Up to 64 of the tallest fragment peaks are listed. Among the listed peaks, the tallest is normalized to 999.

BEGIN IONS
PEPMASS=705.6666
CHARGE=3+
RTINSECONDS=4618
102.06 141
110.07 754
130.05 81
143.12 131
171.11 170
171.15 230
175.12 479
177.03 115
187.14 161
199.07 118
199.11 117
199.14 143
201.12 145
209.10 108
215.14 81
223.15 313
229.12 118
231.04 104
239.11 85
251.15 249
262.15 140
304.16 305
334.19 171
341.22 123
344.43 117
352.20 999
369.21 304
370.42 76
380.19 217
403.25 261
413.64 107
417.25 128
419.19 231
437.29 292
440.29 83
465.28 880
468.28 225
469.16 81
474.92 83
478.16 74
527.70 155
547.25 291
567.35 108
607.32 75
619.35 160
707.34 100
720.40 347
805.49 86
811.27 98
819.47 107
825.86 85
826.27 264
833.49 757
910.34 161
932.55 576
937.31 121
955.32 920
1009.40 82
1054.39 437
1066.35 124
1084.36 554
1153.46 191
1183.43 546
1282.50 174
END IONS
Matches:
  ITHLPTGIVVEC[+305.0682]QDER (90%)
Mods: glutathionylation on C12 | Elemental formula: C87H143N25O32S2 | Error: +0.3 ppm | Share of listed intensity explained: 77% | From protein: Peptide chain release factor 1 (prfA, P0A7I2) | Order taken from the database: I1-T2, P5-G7
Marked peaks: imm(E) at 102.06, imm(H) at 110.07, internal-GI-CO at 143.12, internal-GI at 171.11, internal-VV-CO at 171.15, y1 at 175.12, a2 at 187.14, internal-PT at 199.11, internal-VV at 199.14, internal-VE-CO at 201.12, b2 at 215.14, internal-HL-CO at 223.15, internal-VE at 229.12, internal-TH at 239.11, internal-HL at 251.15, y2 at 304.16, b3-H2O at 334.19, b3 at 352.20, internal-LPTG at 369.21, b8++ at 417.25, y3 at 419.19, a4 at 437.29, b4 at 465.28, internal-PTGIV at 468.28, y5-H2O++ at 469.16, y5++ at 478.16, y4 at 547.25, internal-PTGIVV at 567.35, b7 at 720.40, a8 at 805.49, y12++ at 825.86, b8 at 833.49, b9 at 932.55, y5-H2O at 937.31, y5 at 955.32, y6-H2O at 1066.35, y6 at 1084.36, y7 at 1183.43, y8 at 1282.50

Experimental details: Conditions of this sample: material: cell-free expression reaction (PURE system); time: 16 h at 37 °C; extract: tryptic digest. Peptides were generated by digestion with trypsin. MS used: Q Exactive.